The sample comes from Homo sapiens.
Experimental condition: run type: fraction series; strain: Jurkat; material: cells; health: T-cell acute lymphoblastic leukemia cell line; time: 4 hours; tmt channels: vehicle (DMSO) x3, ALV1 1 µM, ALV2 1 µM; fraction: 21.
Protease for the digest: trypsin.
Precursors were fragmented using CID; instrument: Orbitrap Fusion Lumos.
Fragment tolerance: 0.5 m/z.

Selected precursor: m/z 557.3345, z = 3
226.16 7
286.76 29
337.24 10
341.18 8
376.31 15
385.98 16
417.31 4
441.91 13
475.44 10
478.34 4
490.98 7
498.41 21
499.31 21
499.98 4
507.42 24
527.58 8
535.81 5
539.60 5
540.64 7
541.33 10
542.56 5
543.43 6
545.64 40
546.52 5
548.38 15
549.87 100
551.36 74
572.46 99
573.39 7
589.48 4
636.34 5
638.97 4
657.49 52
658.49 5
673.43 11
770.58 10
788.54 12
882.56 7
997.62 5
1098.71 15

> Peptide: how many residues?
A total of 11 residues.

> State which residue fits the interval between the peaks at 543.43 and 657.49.
The gap equals 114.06 and corresponds to asparagine (N), which has a residue mass of 114.04.

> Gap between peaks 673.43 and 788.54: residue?
The separation is 115.11, consistent with aspartate (D) at residue mass 115.03.

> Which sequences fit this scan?
(tmt)-SLLNPQDTPVK(tmt)
Certainty: 99%

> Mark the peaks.
y1 +K(tmt) 376.31
y2 +V 475.44
y3 +P 572.46
y3(2+) 286.76
y4 +T 673.43
y4(2+) 337.24
y5 +D 788.54
y7(2+) +PQ 507.42
b3 +(tmt)-SLL 543.43
b4 +N 657.49
b6 +PQ 882.56
b6(2+) 441.91
b7 +D 997.62
b7(2+) 499.31
b8 +T 1098.71
b8(2+) 549.87
y5-H2O(2+) 385.98
y7-H2O(2+) 498.41
b9-H2O(2+) 589.48
b10-H2O(2+) 638.97
precursor-H2O(3+) 551.36
y3 isotope 573.39
b4 isotope 658.49

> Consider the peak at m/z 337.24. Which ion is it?
Ion y4(2+) is the peak at m/z 337.24: the last 4 residues (TPVK), charge 2+.

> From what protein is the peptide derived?
Zinc finger protein 318 (ZNF318, Q5VUA4), residues 1876 to 1886.

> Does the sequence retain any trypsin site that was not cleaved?
It has none.